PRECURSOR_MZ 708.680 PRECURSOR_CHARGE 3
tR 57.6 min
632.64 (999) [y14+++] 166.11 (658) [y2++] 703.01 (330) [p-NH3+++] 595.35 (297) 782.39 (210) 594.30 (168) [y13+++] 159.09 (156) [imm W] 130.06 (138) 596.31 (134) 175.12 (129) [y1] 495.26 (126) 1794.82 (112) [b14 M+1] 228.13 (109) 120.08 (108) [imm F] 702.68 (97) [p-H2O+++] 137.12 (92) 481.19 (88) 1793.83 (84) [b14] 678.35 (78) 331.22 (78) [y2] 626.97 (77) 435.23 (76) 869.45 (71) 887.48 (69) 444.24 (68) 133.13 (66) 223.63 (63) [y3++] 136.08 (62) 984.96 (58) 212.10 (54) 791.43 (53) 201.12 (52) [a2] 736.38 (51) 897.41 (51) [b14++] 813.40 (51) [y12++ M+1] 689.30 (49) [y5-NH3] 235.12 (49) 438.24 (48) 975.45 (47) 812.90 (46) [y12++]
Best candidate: IDDRKEWLTNFMEDRR
How sure: highly likely, 90%
Elemental formula: C91H142N28O29S
Intensity explained: 60%
Backbone bonds with an ion: 6 of 15
Measured neutral mass: 2123.018 Da
Stretches of unproven order: I1-D2, K5-E13

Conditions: Species: Homo sapiens. Sample conditions: extract: whole proteome; method: triplex SILAC (light/medium/heavy), basic reversed-phase fractionation, Q Exactive; silac mix: light lenalidomide 1 uM, medium lenalidomide 10 uM, heavy DMSO; fraction: 10. Fragmentation type: HCD.